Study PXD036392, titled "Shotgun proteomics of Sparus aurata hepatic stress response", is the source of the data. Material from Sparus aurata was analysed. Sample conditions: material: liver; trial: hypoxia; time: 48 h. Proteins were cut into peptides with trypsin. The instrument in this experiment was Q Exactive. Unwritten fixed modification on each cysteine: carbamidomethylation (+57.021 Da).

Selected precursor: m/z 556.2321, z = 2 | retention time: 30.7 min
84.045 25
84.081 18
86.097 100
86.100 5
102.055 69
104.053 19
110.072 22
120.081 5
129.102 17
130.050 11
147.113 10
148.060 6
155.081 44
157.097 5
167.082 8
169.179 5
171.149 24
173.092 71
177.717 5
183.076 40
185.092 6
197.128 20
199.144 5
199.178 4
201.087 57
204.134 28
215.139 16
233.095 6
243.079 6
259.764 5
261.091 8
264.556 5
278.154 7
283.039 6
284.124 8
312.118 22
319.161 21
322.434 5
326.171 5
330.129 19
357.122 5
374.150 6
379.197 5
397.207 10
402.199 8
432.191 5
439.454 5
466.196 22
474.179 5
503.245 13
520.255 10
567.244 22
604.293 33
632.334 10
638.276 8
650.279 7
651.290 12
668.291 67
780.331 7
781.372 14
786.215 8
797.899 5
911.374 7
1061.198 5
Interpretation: AEMEMNQMK [very strong, 99%]
Calculated mass: 1110.4508 Da
Mass error: -1.0 ppm
Share of listed intensity explained: 35%
Bond coverage: 6 of 8
Source protein: Carboxypeptidase A4 (CPA2, A0A671TW43)
Position in protein: 135-143
Protein's organism: Sparus aurata
Marked peaks:
- imm E-H2O, 84.045
- imm K-NH3, 84.081
- imm E, 102.055
- imm M, 104.053
- y1-H2O, 129.102
- y1, 147.113
- a2, 173.092
- b2-H2O, 183.076
- b2, 201.087
- y2, 278.154
- int MNQ, 374.150
- y4, 520.255
- y5, 651.290
- y6, 780.331
- y7, 911.374